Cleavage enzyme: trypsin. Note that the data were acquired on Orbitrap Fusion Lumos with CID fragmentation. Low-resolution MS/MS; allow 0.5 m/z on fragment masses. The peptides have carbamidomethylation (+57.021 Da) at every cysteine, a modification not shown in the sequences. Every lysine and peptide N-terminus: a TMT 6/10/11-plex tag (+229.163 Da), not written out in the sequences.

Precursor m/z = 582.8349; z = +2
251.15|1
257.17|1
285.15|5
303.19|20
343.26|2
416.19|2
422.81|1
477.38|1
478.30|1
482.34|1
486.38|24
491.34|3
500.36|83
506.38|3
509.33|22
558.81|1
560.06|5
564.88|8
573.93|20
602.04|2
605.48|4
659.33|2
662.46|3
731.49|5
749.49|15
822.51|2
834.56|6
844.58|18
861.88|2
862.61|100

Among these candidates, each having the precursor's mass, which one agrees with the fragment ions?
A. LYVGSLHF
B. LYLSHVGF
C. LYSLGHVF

A
Matched b and y ions stand at 12 for A, 5 for B and 5 for C.

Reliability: firm, 99%
Peak labels: 285.15 is y(2)-H2O; 303.19 is y(2); 343.26 is b(1); 416.19 is y(3); 500.36 is b(7)^2+; 506.38 is b(2); 573.93 is precursor-H2O^2+; 605.48 is b(3); 662.46 is b(4); 731.49 is b(5)-H2O; 749.49 is b(5); 822.51 is y(7); 834.56 is a(6); 844.58 is b(6)-H2O; 862.61 is b(6)